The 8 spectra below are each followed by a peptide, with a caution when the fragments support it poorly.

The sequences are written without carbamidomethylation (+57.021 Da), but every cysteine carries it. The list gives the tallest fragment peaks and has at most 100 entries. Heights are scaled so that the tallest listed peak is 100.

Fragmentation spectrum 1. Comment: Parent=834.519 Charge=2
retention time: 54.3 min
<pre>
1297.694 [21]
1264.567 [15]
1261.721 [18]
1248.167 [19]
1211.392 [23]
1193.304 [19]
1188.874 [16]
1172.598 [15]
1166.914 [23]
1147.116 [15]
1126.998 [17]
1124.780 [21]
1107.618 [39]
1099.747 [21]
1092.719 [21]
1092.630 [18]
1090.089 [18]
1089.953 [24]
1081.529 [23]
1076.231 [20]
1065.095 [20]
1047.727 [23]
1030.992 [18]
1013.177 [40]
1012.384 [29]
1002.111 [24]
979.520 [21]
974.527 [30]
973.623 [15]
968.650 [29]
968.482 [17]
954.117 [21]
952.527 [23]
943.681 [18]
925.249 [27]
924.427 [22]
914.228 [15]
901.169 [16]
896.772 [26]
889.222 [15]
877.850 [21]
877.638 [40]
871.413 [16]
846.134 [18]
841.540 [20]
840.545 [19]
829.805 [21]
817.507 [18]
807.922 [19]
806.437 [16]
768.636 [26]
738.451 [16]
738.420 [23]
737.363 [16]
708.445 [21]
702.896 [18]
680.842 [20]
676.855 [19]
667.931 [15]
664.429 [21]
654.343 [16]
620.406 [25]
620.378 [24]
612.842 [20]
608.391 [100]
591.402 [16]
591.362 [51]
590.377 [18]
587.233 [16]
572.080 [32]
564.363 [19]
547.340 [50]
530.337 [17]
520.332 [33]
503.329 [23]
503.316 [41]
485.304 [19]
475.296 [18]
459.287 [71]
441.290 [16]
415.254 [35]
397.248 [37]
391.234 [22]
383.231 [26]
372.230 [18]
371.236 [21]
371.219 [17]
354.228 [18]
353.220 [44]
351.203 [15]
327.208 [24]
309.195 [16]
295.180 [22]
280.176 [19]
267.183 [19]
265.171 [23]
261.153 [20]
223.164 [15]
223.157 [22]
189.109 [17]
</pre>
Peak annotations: -
Rank 1: unassigned

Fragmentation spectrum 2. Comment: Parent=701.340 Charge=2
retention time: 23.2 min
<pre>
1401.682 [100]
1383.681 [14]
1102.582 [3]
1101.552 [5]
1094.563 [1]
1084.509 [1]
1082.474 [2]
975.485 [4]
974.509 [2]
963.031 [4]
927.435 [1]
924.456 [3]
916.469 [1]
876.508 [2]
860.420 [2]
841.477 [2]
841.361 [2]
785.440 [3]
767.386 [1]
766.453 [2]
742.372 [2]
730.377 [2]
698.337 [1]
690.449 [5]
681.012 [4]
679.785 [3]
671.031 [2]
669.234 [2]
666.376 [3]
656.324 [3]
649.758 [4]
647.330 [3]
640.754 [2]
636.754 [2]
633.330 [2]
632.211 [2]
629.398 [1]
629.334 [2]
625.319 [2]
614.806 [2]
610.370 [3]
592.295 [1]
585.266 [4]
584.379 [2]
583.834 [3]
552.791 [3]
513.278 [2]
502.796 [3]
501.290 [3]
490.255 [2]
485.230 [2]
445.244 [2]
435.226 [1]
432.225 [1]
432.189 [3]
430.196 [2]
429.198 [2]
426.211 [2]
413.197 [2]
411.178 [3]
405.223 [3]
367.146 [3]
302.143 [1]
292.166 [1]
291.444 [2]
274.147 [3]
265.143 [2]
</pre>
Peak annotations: -
Rank 1: no confident match

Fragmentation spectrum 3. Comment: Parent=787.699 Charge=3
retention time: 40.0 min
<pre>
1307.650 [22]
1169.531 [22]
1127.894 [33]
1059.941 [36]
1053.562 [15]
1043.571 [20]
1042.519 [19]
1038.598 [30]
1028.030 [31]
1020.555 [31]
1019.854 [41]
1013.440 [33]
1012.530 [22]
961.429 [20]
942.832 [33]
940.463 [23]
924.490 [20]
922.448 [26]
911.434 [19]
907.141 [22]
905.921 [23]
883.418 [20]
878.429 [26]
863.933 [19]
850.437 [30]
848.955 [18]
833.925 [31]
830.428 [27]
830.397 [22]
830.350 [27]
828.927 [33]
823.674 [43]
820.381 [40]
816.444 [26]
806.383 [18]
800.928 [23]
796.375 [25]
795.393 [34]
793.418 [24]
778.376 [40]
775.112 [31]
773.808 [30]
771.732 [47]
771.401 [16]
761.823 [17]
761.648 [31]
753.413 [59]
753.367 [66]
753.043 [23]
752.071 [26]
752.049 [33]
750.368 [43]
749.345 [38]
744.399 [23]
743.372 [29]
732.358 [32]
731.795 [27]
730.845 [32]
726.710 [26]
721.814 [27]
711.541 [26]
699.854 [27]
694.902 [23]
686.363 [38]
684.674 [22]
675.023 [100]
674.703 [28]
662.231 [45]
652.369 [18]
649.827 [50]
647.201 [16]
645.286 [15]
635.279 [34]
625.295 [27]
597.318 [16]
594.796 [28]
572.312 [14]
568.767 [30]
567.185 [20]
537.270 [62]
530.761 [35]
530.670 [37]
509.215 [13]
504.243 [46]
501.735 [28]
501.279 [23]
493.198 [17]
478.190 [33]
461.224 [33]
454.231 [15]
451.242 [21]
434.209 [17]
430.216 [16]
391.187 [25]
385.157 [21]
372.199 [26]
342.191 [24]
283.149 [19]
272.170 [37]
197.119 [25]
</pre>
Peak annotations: -
Rank 1: none found

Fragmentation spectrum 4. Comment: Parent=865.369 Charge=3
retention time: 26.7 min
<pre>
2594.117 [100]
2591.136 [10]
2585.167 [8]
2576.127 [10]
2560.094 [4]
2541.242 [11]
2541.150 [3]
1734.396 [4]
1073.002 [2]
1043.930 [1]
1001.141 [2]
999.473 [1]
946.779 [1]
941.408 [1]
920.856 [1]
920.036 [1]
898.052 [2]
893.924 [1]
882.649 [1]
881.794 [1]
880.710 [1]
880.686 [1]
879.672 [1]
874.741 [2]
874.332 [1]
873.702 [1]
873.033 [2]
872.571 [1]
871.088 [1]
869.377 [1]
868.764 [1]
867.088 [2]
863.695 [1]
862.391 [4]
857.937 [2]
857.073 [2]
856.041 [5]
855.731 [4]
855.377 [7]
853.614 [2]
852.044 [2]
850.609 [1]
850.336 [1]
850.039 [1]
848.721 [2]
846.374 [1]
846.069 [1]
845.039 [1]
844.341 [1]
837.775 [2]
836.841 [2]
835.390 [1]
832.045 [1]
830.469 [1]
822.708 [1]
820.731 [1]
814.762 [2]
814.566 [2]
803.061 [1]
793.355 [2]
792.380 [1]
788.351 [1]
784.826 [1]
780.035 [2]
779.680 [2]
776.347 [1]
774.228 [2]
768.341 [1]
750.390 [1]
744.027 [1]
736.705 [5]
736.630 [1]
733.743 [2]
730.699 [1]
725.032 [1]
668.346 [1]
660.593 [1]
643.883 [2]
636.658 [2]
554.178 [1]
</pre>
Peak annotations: -
Rank 1: none found

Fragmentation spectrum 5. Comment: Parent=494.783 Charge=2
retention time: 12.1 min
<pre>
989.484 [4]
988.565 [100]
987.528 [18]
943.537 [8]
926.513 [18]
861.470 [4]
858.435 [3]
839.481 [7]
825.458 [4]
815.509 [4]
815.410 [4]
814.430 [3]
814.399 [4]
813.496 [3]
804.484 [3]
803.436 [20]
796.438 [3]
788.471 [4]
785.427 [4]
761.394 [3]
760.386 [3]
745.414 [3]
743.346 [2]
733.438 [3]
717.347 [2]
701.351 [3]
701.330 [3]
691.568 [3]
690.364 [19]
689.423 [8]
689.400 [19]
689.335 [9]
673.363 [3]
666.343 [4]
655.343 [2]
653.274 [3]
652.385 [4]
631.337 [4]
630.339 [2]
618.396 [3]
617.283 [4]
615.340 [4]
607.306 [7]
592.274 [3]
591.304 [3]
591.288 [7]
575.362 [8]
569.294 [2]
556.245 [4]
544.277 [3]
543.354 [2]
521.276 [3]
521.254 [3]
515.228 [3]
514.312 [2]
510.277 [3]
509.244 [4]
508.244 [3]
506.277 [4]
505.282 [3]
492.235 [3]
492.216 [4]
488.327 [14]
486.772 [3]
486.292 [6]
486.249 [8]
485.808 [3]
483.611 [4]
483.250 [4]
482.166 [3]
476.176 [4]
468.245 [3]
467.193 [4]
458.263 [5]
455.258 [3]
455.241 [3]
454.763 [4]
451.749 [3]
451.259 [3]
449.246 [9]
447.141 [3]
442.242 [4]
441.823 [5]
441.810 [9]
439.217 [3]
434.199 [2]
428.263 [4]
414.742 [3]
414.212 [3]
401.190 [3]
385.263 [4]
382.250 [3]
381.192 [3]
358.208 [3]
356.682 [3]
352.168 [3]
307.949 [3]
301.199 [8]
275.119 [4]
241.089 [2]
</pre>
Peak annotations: -
Rank 1: unknown

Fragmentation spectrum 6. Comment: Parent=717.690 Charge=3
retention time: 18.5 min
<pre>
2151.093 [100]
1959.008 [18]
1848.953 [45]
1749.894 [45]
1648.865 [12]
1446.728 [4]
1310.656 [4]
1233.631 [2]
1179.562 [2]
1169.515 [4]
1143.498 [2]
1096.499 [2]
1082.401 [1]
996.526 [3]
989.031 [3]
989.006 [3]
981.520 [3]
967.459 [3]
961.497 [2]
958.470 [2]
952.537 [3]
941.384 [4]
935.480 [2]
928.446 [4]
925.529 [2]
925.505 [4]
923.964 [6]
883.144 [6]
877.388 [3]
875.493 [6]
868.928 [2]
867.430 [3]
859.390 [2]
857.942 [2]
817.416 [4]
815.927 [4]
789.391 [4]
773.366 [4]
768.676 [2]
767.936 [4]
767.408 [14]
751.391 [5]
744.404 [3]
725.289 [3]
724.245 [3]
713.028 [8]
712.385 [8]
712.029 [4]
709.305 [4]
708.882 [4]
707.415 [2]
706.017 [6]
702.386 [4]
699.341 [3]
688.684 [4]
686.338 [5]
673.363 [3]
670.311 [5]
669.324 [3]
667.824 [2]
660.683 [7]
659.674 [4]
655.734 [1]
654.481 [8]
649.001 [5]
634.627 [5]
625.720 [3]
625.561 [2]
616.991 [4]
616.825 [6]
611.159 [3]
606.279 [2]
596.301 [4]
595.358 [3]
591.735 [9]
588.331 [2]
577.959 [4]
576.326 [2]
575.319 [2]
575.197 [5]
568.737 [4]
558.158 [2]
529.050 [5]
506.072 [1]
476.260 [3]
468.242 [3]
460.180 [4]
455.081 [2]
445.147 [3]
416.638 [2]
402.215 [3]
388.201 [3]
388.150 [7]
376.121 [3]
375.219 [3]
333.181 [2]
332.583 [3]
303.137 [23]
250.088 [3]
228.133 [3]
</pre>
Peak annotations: y4 at 476.260; y5 at 575.319; y8 at 961.497; y12++ at 673.363; y14++ at 767.408; y16 at 1749.894; y17 at 1848.953; y17+++ at 616.991; y18++ at 989.006; y18+++ at 659.674; y19+++ at 688.684; b3 at 303.137; b9 at 877.388; y15-H2O++ at 815.927; y18-H2O at 1959.008; b9-H2O at 859.390; parent-NH3+++ at 712.029
Rank 1: SSQVTDTSANKAEEKVTEAR (moderate)

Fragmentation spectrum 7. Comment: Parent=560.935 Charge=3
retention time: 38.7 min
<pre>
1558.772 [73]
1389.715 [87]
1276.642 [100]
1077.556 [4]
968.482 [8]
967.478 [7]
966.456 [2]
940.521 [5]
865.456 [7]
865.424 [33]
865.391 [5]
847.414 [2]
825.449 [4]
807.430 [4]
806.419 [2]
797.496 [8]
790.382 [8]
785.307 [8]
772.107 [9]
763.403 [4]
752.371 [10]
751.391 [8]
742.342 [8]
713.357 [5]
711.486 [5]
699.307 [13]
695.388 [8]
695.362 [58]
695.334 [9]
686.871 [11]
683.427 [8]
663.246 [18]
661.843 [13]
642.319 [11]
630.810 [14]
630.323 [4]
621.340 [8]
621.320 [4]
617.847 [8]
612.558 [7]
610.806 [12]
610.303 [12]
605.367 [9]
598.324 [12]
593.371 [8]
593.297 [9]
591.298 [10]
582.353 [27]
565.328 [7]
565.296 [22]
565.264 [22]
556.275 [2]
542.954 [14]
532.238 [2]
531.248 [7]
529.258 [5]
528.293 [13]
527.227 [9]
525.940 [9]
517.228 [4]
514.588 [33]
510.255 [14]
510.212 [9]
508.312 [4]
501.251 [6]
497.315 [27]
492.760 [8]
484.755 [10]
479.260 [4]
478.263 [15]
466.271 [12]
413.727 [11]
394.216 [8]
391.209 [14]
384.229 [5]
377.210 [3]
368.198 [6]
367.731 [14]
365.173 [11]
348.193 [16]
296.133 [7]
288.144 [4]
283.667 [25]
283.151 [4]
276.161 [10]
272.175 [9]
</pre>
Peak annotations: -
Rank 1: unknown

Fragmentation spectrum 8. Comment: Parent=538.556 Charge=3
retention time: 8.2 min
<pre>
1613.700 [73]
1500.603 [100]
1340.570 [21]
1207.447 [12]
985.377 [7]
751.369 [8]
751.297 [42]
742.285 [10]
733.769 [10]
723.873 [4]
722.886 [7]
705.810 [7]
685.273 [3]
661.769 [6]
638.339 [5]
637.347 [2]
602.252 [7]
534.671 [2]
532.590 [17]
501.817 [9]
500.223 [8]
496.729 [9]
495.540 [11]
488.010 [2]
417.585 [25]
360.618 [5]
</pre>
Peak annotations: -
Rank 1: no peptide assigned

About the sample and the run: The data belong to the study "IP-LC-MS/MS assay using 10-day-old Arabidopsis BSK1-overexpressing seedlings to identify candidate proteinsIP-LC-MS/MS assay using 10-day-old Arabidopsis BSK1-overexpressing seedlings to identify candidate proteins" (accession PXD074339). Organism: Arabidopsis thaliana. Experimental condition: material: seedlings; time: 10 days; extract: anti-GFP immunoprecipitation. Digestion: trypsin. Instrument used: timsTOF Pro. Fragmentation used: CID.